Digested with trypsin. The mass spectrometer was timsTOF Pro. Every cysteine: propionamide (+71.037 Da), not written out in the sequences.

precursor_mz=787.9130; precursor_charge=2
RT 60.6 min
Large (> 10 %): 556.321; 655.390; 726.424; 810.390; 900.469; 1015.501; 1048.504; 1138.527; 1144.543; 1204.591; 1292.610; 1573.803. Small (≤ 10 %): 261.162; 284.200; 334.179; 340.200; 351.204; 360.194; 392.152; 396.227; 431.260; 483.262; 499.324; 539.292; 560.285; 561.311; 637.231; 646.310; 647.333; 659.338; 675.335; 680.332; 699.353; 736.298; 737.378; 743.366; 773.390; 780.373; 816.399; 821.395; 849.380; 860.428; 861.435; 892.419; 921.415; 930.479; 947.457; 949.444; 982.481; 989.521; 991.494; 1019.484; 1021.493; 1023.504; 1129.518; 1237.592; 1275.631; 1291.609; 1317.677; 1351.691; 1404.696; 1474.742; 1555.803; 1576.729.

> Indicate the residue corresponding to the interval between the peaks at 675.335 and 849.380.
A gap of 174.045 fits cysteine (C) with propionamide, residue mass 174.046.

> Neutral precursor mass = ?
1573.811 Da, found by subtracting 1.00728 from the m/z and multiplying the difference by 2.

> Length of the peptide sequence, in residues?
Residue count: 14.

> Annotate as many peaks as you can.
261.16: int IF | 284.20: b3 | 360.19: y3 | 431.26: b4 | 539.29: y5-NH3 | 556.32: y5 | 646.31: y11^2 | 655.39: y6 | 675.34: b6 | 726.42: y7 | 849.38: b7 | 900.47: y8 | 991.49: a9 | 1015.50: y9 | 1019.48: b9 | 1144.54: y10 | 1291.61: y11 | 1404.70: y12

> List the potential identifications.
  AVIFEDCAVPVANR, probability 0.99

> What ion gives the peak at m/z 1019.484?
The identity of the m/z 1019.484 peak is b9: the first 9 residues (AVIFEDCAV), charge 1+.